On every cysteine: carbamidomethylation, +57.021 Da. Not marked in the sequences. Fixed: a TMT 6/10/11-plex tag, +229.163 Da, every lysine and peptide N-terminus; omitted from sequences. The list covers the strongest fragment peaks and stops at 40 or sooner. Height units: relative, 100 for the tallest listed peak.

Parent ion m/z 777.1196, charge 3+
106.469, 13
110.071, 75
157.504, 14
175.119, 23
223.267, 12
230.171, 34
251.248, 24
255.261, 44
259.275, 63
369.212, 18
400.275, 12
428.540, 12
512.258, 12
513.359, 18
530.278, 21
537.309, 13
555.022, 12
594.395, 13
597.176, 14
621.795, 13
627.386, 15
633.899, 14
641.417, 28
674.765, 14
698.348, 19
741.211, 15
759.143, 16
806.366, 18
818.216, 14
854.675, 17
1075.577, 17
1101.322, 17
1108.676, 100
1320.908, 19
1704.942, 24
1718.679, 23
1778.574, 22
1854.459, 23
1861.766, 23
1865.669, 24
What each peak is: y1 +R (175.119); y5 (627.386); y10 (1108.676); b2 +VA (400.275); b3 +I (513.359); b4 +Q (641.417); internal PSLA (369.212); imm(H) (110.071); intact tag (230.171)
Proposed peptide: VAIQLNDTHPSLAIPELLR (90%)
PTMs: only the fixed ones; Calculated mass: 2328.3368 Da; Error: +0.1 ppm; Backbone bonds with an ion: 6 of 18; Taxon: Mytilus galloprovincialis; Observed mass: 2328.337 Da; Stretches of unproven order: V1-A2, L5-H9, P10-I14, P15-L18

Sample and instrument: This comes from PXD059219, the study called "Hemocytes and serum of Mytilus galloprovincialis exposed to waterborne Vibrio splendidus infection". The sample was obtained from Mytilus galloprovincialis. Conditions of this sample: run type: fraction series; material: hemocytes; tmt mix: 5 control and 5 Vibrio splendidus infected pools; fraction: high pH fraction 8. Enzymatic digestion was performed using trypsin. Run on LTQ Orbitrap Elite.